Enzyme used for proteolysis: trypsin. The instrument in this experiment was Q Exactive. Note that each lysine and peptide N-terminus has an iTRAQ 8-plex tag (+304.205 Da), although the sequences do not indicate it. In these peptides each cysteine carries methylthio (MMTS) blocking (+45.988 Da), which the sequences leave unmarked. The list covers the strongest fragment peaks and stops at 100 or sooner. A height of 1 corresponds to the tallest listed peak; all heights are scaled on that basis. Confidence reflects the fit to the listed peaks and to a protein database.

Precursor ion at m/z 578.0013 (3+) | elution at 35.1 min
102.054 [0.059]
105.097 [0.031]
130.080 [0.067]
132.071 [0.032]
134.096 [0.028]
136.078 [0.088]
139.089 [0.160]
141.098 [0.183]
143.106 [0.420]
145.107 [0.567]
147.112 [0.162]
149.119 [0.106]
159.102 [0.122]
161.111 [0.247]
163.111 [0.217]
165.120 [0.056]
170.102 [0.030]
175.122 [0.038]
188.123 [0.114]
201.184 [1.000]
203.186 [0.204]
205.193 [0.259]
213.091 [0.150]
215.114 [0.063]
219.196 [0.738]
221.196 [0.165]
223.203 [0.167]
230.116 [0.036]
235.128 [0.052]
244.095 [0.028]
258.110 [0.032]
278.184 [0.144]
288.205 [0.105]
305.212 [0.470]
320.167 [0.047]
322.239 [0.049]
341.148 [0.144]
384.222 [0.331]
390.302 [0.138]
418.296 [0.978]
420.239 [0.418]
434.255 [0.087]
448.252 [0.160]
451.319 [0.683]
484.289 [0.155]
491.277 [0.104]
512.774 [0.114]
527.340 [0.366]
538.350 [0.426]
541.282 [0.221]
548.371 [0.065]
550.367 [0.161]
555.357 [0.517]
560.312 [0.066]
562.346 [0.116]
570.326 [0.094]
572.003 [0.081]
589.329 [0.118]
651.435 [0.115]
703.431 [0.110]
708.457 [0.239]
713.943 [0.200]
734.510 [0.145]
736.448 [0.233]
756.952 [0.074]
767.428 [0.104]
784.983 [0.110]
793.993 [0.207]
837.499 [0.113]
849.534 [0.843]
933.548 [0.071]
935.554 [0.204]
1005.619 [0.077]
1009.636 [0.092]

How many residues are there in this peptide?
It contains 10 residues.

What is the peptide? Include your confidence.
LHPDQEGLSK [high]

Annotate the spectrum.
y1 (451.319) | y2 (538.350) | y3 (651.435) | y4 (708.457) | y5 (837.499) | y8(2+) (589.329) | b1 (418.296) | b2 (555.357) | b2(2+) (278.184) | b4 (767.428) | b4(2+) (384.222) | b5(2+) (448.252) | b6(2+) (512.774) | b7(2+) (541.282) | a1 (390.302) | precursor-18(3+) (572.003) | PDQ internal (341.148) | Imm-E (102.054) | cleaved tag (305.212)

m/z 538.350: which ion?
The signal at m/z 538.350 corresponds to y2, namely the last 2 residues (SK), charge 1+.

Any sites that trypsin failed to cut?
Zero missed sites.